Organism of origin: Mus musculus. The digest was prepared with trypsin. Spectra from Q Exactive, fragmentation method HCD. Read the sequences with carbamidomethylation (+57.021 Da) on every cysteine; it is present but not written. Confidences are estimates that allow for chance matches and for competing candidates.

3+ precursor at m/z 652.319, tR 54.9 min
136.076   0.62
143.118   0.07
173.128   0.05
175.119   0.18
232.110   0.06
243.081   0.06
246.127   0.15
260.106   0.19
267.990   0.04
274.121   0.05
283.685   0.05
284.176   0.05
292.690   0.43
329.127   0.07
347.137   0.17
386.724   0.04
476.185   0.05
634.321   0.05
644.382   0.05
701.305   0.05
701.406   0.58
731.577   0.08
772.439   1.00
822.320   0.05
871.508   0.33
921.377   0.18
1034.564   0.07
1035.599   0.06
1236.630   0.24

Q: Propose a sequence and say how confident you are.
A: VCSVCISDYVAGNK(+114.04)LR [0.99]

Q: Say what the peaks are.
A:
* 136.076 = Imm-Y
* 175.119 = y1
* 232.110 = a2
* 246.127 = internal CI-CO
* 260.106 = b2
* 274.121 = internal CI
* 329.127 = b3-H2O
* 347.137 = b3
* 386.724 = y6²⁺
* 644.382 = y4
* 701.305 = b6-H2O
* 701.406 = y5
* 772.439 = y6
* 871.508 = y7
* 921.377 = b8
* 1034.564 = y8
* 1236.630 = y10

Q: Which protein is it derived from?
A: E3 ubiquitin-protein ligase RNF6 (Rnf6, Q9DBU5), residues 613 to 628.

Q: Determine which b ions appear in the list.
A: b2, b3 and b8.

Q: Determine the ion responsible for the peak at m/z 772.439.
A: m/z: 772.439 | Ion: y6 | Description: the last 6 residues (AGNKLR), charge 1+